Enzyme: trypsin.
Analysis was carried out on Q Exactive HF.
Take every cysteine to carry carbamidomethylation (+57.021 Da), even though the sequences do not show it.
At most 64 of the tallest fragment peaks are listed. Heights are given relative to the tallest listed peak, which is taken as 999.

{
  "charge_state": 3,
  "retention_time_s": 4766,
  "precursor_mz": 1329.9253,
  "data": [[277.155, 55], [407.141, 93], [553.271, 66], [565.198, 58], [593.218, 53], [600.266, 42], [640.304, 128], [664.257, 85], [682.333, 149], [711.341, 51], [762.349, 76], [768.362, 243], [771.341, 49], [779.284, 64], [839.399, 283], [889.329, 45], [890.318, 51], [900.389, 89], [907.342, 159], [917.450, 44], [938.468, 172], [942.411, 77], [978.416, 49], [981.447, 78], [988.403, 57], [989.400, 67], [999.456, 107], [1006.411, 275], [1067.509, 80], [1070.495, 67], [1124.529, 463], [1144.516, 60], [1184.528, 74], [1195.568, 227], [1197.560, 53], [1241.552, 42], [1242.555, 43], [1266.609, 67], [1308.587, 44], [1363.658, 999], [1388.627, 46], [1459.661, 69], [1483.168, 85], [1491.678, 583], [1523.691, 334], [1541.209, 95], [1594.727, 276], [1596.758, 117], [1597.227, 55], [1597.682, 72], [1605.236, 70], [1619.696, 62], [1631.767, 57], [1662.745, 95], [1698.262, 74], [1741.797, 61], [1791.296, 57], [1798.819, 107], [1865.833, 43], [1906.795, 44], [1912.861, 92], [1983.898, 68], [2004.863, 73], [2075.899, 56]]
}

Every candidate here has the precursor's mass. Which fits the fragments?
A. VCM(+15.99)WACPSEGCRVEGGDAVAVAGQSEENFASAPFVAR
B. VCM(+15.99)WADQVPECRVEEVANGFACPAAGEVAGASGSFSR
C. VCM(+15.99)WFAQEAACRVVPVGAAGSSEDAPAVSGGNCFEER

The peptide is VCM(+15.99)WADQVPECRVEEVANGFACPAAGEVAGASGSFSR (B).

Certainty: 99%
Matched peaks:
b3	407.141
y5	553.271
b4	593.218
y6	640.304
b5	664.257
y15^2+	682.333
y7	711.341
y16^2+	762.349
y8	768.362
internal PECRVE	771.341
b6	779.284
y9	839.399
b7-H2O	889.329
b7-NH3	890.318
b7	907.342
y10	938.468
b8-CH4SO	942.411
a8	978.416
b8-H2O	988.403
b8-H2O iso1	989.400
b8	1006.411
y11	1067.509
y12	1124.529
y13	1195.568
y14	1266.609
precursor-CH4SO^3+	1308.587
y15	1363.658
y29-NH3^2+	1483.168
y29^2+	1491.678
y16	1523.691
y30^2+	1541.209
y17	1594.727
y31^2+	1605.236
y32^2+	1662.745
y33^2+	1698.262
y18	1741.797
y34^2+	1791.296
y19	1798.819
y20	1912.861
y21	1983.898
b16	2004.863
b17	2075.899